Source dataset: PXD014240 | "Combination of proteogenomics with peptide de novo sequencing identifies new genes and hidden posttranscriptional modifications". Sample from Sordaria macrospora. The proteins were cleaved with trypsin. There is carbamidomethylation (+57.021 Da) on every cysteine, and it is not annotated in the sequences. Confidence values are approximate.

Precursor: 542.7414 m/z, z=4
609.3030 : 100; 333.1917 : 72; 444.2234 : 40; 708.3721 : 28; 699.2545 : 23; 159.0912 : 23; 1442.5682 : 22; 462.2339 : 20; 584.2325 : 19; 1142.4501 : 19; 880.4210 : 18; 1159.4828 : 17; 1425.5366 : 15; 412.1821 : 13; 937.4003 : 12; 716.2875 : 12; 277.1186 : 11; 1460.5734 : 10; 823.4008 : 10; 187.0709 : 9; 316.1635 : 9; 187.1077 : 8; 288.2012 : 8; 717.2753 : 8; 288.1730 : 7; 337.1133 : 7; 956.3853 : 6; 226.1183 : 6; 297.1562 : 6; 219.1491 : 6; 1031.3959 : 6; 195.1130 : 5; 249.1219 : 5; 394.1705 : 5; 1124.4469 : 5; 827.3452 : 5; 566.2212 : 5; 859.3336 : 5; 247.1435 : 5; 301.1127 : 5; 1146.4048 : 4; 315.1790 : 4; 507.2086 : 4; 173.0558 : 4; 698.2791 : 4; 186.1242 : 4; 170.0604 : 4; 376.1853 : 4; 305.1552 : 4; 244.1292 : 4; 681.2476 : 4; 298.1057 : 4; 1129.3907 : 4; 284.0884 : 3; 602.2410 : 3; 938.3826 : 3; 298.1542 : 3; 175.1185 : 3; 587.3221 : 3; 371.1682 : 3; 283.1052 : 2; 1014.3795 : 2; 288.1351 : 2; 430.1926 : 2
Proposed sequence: EGKDGDDKEGEQGDVFEWK
Confidence in the match: high, 99%
Lower-ranked matches: none
Modified residues: none | Cleavages seen: 10 of 18 | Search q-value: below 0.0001 | Species: Sordaria macrospora | Neutral mass: 2166.936 Da | Order not fixed by the main ion series: E1-G2, K3-D4, G5-D6, K8-Q12, W18-K19
Fragment annotation:
immonium W: 159.0912
int. DG: 173.0558
int. GK: 186.1242
b2: 187.0709
int. VF-CO: 219.1491
int. KD: 244.1292
int. VF: 247.1435
int. FE-CO: 249.1219
int. FE: 277.1186
b3-H2O: 297.1562
int. QGD: 301.1127
y4++: 305.1552
y2-H2O: 315.1790
y2-NH3: 316.1635
y2: 333.1917
int. VFE: 376.1853
b4-H2O: 412.1821
b4: 430.1926
y3-H2O: 444.2234
y3: 462.2339
b10-H2O++: 507.2086
b6-H2O: 584.2325
b6: 602.2410
y4: 609.3030
b7-H2O: 699.2545
y5: 708.3721
b7: 717.2753
y6: 823.4008
b8-H2O: 827.3452
y7: 880.4210
b11-H2O: 1142.4501
b14-H2O: 1442.5682
b14: 1460.5734